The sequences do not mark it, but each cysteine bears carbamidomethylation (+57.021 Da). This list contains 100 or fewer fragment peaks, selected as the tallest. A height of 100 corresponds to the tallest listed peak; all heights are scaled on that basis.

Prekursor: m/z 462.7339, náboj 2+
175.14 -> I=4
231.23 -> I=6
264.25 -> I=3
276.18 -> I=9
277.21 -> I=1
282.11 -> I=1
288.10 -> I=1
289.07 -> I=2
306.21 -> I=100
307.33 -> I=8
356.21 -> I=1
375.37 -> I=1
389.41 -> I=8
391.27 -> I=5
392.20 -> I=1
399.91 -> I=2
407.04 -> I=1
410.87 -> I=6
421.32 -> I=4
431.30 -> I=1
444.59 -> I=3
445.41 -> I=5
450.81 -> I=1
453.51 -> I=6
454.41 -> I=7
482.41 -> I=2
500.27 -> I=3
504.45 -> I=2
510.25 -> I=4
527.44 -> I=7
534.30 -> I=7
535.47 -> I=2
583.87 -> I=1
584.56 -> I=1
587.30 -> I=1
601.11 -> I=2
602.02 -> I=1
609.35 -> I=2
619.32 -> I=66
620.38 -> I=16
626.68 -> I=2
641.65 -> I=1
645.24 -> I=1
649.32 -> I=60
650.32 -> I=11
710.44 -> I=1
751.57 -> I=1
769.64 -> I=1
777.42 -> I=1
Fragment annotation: 175.14 is y1+, 306.21 is y2+, 421.32 is y3+, 534.30 is y4+, 649.32 is y5+, 389.41 is y6++, 276.18 is b2+, 391.27 is b3+, 619.32 is b5+, 392.20 is b3+ isotope, 535.47 is y4+ isotope, 620.38 is b5+ isotope, 650.32 is y5+ isotope
Candidates, best first:
1. FKDIDMR (high, 99%)
PTMs: none
Theoretical neutral mass: 923.4535 Da
Intensity explained: 76%
Backbone bonds with an ion: 6 of 6
From protein: Small ribosomal subunit protein uS9 (RPS16A, Q0IQF7)
Location: 66-72
Precursor neutral mass: 923.453 Da
Order not shown by the fragments: none

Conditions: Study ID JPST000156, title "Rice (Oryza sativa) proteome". The sample was prepared from Oryza sativa. Sample conditions: material: undifferentiated cultured cells; extract: tryptic digest. Enzymatic digestion was performed using trypsin. MS used: LTQ Orbitrap. Fragment m/z values are accurate only to about 0.5.